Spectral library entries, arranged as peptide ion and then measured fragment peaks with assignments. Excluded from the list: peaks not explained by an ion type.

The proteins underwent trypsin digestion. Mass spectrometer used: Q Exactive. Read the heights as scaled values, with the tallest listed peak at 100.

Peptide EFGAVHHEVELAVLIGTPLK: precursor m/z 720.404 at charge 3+
peak(102.055, 20) "a1"
peak(110.072, 28) "immonium H"
peak(120.081, 46) "immonium F"
peak(129.066, 16) "int GA"
peak(129.102, 23) "y1-H2O"
peak(143.118, 15) "int AV-CO"
peak(147.113, 32) "y1"
peak(171.113, 13) "int AV"
peak(183.149, 23) "int PL-CO"
peak(185.129, 13) "int LA"
peak(185.165, 15) "int VL-CO"
peak(211.144, 18) "int PL"
peak(213.160, 11) "int VL"
peak(249.124, 59) "a2"
peak(259.108, 17) "b2-H2O"
peak(284.197, 12) "int LAV"
peak(357.250, 100) "y3"
peak(445.201, 33) "b8-H2O²⁺"
peak(458.298, 15) "y4"
peak(494.737, 29) "b9-H2O²⁺"
peak(497.309, 21) "y5-H2O"
peak(503.741, 21) "b9²⁺"
peak(515.320, 52) "y5"
peak(559.258, 89) "b10-H2O²⁺"
peak(568.263, 79) "b10²⁺"
peak(615.801, 47) "b11-H2O²⁺"
peak(624.804, 48) "b11²⁺"
peak(628.405, 60) "y6"
peak(651.316, 30) "b12-H2O²⁺"
peak(660.324, 48) "b12²⁺"
peak(709.861, 12) "b13²⁺"
peak(741.492, 66) "y7"
peak(840.558, 38) "y8"
peak(889.396, 14) "b8-H2O"
peak(911.598, 32) "y9"
peak(1301.630, 11) "b12-H2O"
peak(1319.641, 11) "b12"
Confidence: confident

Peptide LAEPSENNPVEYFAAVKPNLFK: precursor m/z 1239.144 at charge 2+
peak(120.081, 9) "immonium F"
peak(129.103, 14) "y1-H2O"
peak(136.076, 6) "immonium Y"
peak(147.113, 7) "y1"
peak(157.134, 9) "a2"
peak(167.082, 6) "int PS-H2O"
peak(185.092, 7) "int PS"
peak(185.129, 20) "b2"
peak(212.103, 12) "int NP"
peak(227.103, 5) "int EP"
peak(294.181, 13) "y2"
peak(296.125, 14) "int EPS-H2O"
peak(314.135, 11) "int EPS"
peak(314.172, 7) "b3"
peak(325.188, 18) "int PNL"
peak(326.171, 11) "int PVE"
peak(428.179, 19) "int PSEN"
peak(472.256, 7) "int PNLF"
peak(489.236, 5) "int PVEY"
peak(542.220, 33) "int PSENN"
peak(609.291, 5) "b6-H2O"
peak(618.362, 100) "y5"
peak(627.303, 7) "b6"
peak(707.340, 5) "int PVEYFA"
peak(741.347, 7) "b7"
peak(746.457, 47) "y6"
peak(838.361, 11) "b8-NH3"
peak(845.531, 14) "y7"
peak(855.379, 13) "b8"
peak(916.564, 20) "y8"
peak(987.605, 22) "y9"
peak(1082.561, 36) "y19²⁺"
peak(1134.672, 20) "y10"
peak(1138.572, 6) "y20-NH3²⁺"
peak(1297.732, 26) "y11"
peak(1426.780, 21) "y12"
peak(1622.898, 51) "y14"
peak(1736.942, 10) "y15"
Confidence: confident

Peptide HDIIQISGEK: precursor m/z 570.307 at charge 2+
peak(101.071, 7) "immonium Q"
peak(110.072, 100) "immonium H"
peak(129.102, 17) "y1-H2O"
peak(130.086, 7) "y1-NH3"
peak(147.113, 11) "y1"
peak(253.094, 22) "b2"
peak(258.145, 3) "y2-H2O"
peak(333.177, 3) "y3"
peak(348.166, 6) "b3-H2O"
peak(366.177, 7) "b3"
peak(420.207, 9) "y4"
peak(479.261, 3) "b4"
peak(533.295, 6) "y5"
peak(607.318, 7) "b5"
peak(661.350, 6) "y6"
peak(774.430, 3) "y7"
peak(887.515, 6) "y8"
peak(1002.544, 8) "y9"
Confidence: confident